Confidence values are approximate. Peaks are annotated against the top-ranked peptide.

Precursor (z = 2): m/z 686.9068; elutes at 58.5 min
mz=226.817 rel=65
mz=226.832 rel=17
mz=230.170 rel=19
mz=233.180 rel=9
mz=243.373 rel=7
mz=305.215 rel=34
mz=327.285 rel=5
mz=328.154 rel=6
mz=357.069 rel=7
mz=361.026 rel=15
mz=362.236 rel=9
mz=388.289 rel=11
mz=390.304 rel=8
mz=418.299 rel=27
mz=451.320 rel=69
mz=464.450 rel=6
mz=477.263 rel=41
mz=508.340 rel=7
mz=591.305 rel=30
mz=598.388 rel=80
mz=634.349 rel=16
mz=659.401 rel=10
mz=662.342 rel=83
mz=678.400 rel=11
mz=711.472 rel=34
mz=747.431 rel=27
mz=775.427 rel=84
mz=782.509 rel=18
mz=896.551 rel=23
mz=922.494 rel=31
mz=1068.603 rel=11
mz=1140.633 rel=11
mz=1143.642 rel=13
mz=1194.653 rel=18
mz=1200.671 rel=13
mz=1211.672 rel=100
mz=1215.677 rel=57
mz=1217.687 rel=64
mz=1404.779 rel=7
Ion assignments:
y1 +K[+304.2071]	451.320
y2 +F	598.388
y3 +I	711.472
y4 +A	782.509
y5 +N	896.551
b1 +[+304.2071]-G	362.236
b2 +D	477.263
b3 +N	591.305
b4 +A	662.342
b5 +I	775.427
b6 +F	922.494
a4	634.349
a5	747.431
p-NH3^2+	678.400
cleaved tag	305.215
ID: [+304.2071]-GDNAIFK[+304.2071]
Chance of being right: 99%
Runners-up: none
Mods: a TMTpro tag on the N-terminus and a TMTpro tag on K7
Molecular formula: C50[13C]14H103N11[15N]4O17
Theoretical neutral mass: 1371.8007 Da
Bonds covered: 6 of 6
Neutral mass: 1371.799 Da
Order taken from the database: none

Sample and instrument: Protease used: trypsin. Data were collected on Orbitrap Fusion Lumos.